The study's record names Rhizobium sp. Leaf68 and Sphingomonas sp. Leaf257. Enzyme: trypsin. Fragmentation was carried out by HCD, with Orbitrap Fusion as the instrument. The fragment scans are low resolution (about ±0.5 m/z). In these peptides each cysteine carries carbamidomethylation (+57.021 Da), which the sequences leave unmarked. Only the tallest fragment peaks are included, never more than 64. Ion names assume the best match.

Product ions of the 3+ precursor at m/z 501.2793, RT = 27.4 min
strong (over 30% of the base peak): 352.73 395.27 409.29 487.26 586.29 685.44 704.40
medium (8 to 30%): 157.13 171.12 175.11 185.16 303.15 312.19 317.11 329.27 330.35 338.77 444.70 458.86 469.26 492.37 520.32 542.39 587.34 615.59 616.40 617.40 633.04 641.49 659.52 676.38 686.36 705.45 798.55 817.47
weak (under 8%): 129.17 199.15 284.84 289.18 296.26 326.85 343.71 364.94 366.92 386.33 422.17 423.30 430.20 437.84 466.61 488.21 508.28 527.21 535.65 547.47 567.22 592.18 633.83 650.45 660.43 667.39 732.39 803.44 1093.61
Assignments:
| m/z | ion |
|---|---|
| 157.13 | a2 or y1-18 |
| 175.11 | y1 |
| 185.16 | b2 |
| 312.19 | y3-17 |
| 329.27 | y3 |
| 352.73 | b7^2+ |
| 409.29 | b4 or b8^2+ |
| 430.20 | y4 |
| 458.86 | b9^2+ |
| 469.26 | y5-18 |
| 487.26 | y5 |
| 488.21 | y5 isotope |
| 508.28 | b10^2+ |
| 547.47 | y11^2+ |
| 567.22 | b6 |
| 586.29 | y6 |
| 650.45 | y13-18^2+ |
| 659.52 | y13^2+ |
| 667.39 | y7-18 |
| 685.44 | y7 |
| 686.36 | y7 isotope |
| 704.40 | b7 |
| 705.45 | b7 isotope |
| 798.55 | y8 |
| 817.47 | b8 |
| 1093.61 | y11 |
Peptide candidates:
* ALSHGTHIVVGTPGR, probability 0.99
Modified residues: none
Chemical formula: C65H108N22O19
Precursor error: -0.0 ppm
Intensity explained: 64%
Cleavages seen: 10 of 14